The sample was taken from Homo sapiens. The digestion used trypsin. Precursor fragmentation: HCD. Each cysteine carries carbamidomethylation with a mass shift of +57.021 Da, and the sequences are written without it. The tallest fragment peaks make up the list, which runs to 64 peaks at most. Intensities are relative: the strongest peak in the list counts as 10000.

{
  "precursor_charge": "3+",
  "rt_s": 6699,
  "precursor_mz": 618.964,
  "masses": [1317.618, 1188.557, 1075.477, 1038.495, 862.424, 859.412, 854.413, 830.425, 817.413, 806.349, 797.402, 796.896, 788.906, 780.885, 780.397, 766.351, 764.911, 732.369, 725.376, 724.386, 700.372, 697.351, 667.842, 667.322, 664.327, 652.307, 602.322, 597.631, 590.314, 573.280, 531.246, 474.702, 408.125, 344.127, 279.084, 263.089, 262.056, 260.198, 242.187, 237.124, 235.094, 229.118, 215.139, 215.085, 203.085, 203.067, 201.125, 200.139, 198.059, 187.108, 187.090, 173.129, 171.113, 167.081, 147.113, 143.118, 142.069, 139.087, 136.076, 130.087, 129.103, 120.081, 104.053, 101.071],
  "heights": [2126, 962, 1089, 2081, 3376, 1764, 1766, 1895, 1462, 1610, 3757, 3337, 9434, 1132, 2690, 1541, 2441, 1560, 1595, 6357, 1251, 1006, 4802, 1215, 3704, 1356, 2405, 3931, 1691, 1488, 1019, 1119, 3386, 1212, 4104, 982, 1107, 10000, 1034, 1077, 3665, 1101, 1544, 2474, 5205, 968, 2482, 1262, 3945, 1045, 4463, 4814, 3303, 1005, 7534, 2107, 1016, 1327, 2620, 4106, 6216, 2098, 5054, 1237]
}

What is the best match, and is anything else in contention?
MM(+15.99)EIMTREVQTNDLK (strong, 95%); alternatively M(+15.99)MEIMTREVQTNDLK (very weak, 5%)

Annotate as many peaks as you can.
y2 260.198, y13^2 788.906, y1 147.113, y12^2 724.386, y1-H2O 129.103, imm M 104.053, y11^2 667.842, y1-NH3 130.087, b2 279.084, p-CH4SO^3 597.631, b3 408.125, y14^2 862.424, y13-NH3^2 780.397, b2-CH4SO 215.085, y10^2 602.322, y14-CH4SO^2 830.425, y5 590.314, imm Q 101.071, b3-CH4SO 344.127, y2-H2O 242.187

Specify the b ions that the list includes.
b2 and b3.

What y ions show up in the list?
y1, y2, y5, y10, y11, y12, y13 and y14.